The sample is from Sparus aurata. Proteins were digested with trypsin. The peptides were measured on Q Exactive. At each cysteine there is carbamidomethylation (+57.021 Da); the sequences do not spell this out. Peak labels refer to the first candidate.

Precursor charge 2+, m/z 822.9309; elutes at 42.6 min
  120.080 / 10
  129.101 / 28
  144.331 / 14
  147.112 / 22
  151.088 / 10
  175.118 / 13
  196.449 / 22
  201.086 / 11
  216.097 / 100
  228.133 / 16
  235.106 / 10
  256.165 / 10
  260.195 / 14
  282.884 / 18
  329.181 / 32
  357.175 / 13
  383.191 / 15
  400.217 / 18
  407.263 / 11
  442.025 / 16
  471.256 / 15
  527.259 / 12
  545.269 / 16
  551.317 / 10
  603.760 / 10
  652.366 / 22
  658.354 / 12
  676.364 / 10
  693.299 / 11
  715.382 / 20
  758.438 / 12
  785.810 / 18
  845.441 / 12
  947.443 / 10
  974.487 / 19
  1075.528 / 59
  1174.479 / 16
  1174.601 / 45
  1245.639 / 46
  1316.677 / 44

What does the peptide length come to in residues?
The peptide is 15 residues long.

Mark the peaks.
  147.112 y1
  845.441 y7
  974.487 y8
  1075.528 y9
  1174.601 y10
  1245.639 y11
  1316.677 y12
  715.382 y13 2+
  216.097 b2
  329.181 b3
  400.217 b4
  471.256 b5
  129.101 y1-H2O
  383.191 b4-NH3
  256.165 internal LAA

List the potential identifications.
SQLAAVTEENEGLRK (0.99)

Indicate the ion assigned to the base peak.
What appears at m/z 216.097 is b2, namely the first 2 residues (SQ), charge 1+.

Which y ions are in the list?
y1, y7, y8, y9, y10, y11, y12 and y13.

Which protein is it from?
Golgin A3 (GOLGA3, A0A671TGZ9), residues 982 to 996.